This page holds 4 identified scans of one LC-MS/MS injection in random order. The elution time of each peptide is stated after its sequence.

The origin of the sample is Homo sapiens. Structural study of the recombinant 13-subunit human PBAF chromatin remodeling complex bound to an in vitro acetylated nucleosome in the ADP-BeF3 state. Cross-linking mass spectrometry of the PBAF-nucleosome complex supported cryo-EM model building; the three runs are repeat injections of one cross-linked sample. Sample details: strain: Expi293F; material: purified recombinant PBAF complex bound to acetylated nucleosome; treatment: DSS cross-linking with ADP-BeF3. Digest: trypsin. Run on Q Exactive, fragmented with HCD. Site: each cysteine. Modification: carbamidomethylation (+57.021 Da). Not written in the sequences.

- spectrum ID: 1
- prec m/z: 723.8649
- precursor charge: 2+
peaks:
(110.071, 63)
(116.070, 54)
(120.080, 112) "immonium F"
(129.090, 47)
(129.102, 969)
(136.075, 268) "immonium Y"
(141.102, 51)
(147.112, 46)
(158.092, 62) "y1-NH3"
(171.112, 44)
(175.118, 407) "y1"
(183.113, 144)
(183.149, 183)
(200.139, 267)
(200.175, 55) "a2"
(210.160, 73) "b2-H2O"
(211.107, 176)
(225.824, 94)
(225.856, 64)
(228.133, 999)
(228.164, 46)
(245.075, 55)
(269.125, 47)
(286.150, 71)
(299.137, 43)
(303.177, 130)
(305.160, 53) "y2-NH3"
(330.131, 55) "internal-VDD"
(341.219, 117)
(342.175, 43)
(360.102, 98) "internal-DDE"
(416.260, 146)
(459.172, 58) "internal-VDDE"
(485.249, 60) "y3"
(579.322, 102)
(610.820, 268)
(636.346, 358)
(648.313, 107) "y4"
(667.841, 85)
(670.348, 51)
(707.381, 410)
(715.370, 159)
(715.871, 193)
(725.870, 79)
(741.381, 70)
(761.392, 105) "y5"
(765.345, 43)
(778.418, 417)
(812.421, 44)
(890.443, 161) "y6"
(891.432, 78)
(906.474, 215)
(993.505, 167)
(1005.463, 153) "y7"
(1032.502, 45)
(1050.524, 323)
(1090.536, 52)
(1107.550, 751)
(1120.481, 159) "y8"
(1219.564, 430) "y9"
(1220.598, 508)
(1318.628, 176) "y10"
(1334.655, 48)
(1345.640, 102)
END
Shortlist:
- KVVDDEIYYFR [near certain]
RT: 49.9 min

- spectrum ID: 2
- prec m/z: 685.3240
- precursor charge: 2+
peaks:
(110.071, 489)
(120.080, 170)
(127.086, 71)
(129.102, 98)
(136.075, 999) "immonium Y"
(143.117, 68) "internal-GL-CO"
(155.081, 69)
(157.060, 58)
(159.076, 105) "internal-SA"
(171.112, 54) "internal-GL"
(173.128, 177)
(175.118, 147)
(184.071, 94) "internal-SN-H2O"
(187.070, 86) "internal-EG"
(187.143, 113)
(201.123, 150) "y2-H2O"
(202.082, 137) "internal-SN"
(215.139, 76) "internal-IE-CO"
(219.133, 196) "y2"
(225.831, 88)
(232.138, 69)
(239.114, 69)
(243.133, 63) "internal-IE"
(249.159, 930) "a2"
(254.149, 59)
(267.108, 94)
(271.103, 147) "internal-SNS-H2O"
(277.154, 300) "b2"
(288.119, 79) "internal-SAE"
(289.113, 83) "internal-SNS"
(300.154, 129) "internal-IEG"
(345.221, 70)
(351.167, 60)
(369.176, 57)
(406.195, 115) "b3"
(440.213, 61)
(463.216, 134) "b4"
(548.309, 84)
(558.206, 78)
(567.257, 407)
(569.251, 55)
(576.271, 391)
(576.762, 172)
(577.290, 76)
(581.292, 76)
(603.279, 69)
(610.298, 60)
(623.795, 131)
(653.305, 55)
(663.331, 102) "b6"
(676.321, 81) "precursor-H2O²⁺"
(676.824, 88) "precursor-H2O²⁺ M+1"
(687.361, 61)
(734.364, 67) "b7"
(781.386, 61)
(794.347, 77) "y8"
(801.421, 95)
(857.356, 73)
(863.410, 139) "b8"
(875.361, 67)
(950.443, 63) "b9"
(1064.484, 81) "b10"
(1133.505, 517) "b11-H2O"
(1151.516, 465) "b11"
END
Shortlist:
- YIEGLSAESNSIS [near certain]
RT: 63.8 min

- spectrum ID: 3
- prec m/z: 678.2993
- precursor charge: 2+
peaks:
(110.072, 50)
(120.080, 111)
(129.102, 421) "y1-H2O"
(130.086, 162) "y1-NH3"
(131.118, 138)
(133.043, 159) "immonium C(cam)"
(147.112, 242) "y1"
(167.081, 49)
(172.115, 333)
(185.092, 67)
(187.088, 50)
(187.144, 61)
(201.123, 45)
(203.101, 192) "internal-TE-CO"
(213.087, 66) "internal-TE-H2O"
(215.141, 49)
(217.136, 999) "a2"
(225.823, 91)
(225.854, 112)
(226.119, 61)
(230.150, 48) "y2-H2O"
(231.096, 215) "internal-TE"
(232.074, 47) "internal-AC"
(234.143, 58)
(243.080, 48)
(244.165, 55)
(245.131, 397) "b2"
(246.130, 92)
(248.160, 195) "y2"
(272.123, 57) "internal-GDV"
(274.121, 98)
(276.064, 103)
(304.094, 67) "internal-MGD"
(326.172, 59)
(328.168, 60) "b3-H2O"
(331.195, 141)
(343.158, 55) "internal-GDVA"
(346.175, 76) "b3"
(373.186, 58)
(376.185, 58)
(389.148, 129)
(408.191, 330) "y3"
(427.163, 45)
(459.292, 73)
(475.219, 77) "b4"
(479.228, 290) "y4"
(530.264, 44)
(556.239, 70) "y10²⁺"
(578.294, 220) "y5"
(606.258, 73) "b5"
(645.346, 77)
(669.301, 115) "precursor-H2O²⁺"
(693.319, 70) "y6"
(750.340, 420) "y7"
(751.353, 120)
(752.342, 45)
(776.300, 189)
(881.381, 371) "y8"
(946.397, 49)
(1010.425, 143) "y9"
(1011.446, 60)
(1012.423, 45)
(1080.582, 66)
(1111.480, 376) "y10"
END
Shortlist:
- MLTEMGDVACTK [near certain]
RT: 43.2 min

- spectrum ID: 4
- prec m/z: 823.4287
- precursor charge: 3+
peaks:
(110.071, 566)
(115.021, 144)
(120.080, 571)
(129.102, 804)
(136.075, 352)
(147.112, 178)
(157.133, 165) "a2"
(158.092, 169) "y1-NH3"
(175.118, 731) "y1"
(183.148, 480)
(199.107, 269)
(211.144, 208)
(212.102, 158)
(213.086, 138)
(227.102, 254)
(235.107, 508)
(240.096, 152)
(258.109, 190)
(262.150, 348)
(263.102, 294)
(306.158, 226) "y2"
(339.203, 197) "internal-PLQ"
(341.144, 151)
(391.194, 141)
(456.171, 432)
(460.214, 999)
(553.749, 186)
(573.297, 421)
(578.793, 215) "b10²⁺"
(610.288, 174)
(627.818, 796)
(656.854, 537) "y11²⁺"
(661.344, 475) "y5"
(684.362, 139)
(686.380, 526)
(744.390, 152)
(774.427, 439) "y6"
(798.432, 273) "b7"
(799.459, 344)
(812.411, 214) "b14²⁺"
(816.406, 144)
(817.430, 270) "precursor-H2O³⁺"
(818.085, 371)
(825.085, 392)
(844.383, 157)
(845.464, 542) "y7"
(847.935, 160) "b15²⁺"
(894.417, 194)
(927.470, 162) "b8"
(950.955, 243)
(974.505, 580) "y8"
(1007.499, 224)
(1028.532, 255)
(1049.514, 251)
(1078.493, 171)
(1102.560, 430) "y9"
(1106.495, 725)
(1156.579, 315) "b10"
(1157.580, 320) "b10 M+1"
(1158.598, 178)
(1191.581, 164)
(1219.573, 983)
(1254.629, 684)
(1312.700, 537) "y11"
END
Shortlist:
- LAKQEEVEQTPLQEALNQLMR [near certain]
RT: 88.4 min